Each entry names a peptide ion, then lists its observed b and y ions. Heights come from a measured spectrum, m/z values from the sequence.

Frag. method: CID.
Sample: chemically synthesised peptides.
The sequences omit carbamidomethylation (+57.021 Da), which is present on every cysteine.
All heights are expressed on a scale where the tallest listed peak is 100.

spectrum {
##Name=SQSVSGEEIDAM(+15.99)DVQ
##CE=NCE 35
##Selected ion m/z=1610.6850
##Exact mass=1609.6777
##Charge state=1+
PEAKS
489.230 -- 1 b5
508.207 -- 1 y4
546.252 -- 1 b6
579.244 -- 3 y5
675.294 -- 2 b7
694.271 -- 4 y6
804.337 -- 5 b8
807.355 -- 9 y7
917.421 -- 18 b9
936.398 -- 8 y8
1032.448 -- 23 b10
1065.440 -- 3 y9
1103.485 -- 12 b11
1122.462 -- 13 y10
1209.494 -- 26 y11
1250.521 -- 16 b12
1308.562 -- 8 y12
1365.547 -- 40 b13
1395.594 -- 23 y13
1464.616 -- 100 b14
1523.653 -- 3 y14
}

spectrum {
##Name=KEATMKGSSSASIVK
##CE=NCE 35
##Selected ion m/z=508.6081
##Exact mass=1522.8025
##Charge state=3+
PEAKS
147.113 -- 1 y1
180.136 -- 1 y3^2+
246.181 -- 3 y2
258.145 -- 2 b2
259.171 -- 1 y5^2+
281.139 -- 1 b5^2+
329.182 -- 1 b3
345.186 -- 1 b6^2+
346.203 -- 1 y7^2+
359.265 -- 1 y3
373.697 -- 2 b7^2+
417.213 -- 4 b8^2+
418.230 -- 1 y9^2+
430.230 -- 2 b4
446.297 -- 3 y4
460.729 -- 2 b9^2+
482.277 -- 19 y10^2+
517.334 -- 3 y5
539.763 -- 1 b11^2+
547.797 -- 3 y11^2+
561.270 -- 8 b5
583.280 -- 4 b12^2+
598.321 -- 7 y12^2+
604.366 -- 7 y6
633.840 -- 24 y13^2+
639.822 -- 9 b13^2+
689.356 -- 36 b14^2+
689.365 -- 36 b6
691.398 -- 8 y7
698.361 -- 100 y14^2+
746.387 -- 1 b7
778.430 -- 4 y8
833.419 -- 1 b8
835.452 -- 18 y9
920.451 -- 1 b9
963.547 -- 1 y10
1007.483 -- 1 b10
1078.520 -- 1 b11
1094.587 -- 1 y11
1165.552 -- 1 b12
1195.635 -- 1 y12
1278.636 -- 1 b13
}

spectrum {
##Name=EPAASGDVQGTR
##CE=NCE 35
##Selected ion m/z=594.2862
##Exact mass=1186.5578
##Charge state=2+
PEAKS
175.119 -- 4 y1
227.103 -- 1 b2
276.167 -- 4 y2
298.140 -- 1 b3
333.188 -- 51 y3
369.177 -- 2 b4
410.201 -- 9 y8^2+
445.720 -- 22 y9^2+
456.209 -- 2 b5
461.247 -- 38 y4
481.239 -- 25 y10^2+
513.230 -- 1 b6
529.765 -- 3 y11^2+
560.315 -- 16 y5
628.257 -- 1 b7
675.342 -- 14 y6
727.326 -- 1 b8
732.363 -- 100 y7
819.396 -- 91 y8
855.384 -- 1 b9
890.433 -- 8 y9
912.406 -- 1 b10
961.470 -- 5 y10
1013.453 -- 2 b11
1058.522 -- 1 y11
}

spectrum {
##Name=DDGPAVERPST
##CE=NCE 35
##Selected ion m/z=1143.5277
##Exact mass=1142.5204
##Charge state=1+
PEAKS
385.135 -- 1 b4
456.173 -- 1 b5
460.251 -- 3 y4
555.241 -- 1 b6
589.294 -- 1 y5
684.284 -- 1 b7
688.362 -- 1 y6
759.400 -- 1 y7
840.385 -- 4 b8
856.452 -- 2 y8
913.474 -- 100 y9
937.437 -- 1 b9
1024.469 -- 2 b10
1028.501 -- 36 y10
}

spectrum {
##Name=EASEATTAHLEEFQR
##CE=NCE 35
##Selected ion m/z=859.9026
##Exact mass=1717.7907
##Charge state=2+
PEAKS
288.119 -- 3 b3
303.178 -- 1 y2
417.162 -- 1 b4
450.246 -- 16 y3
479.741 -- 4 y7^2+
488.199 -- 3 b5
506.241 -- 1 b10^2+
515.259 -- 2 y8^2+
565.783 -- 5 y9^2+
579.289 -- 29 y4
589.246 -- 2 b6
616.307 -- 12 y10^2+
635.283 -- 1 b12^2+
651.826 -- 21 y11^2+
690.294 -- 4 b7
708.331 -- 45 y5
716.347 -- 10 y12^2+
759.863 -- 29 y13^2+
761.331 -- 5 b8
795.381 -- 16 y14^2+
821.415 -- 49 y6
898.390 -- 18 b9
958.474 -- 100 y7
1011.474 -- 20 b10
1029.511 -- 58 y8
1130.559 -- 48 y9
1140.517 -- 19 b11
1231.607 -- 40 y10
1269.559 -- 16 b12
1302.644 -- 15 y11
1416.628 -- 5 b13
1431.686 -- 1 y12
1518.718 -- 1 y13
1544.686 -- 7 b14
1589.755 -- 1 y14
}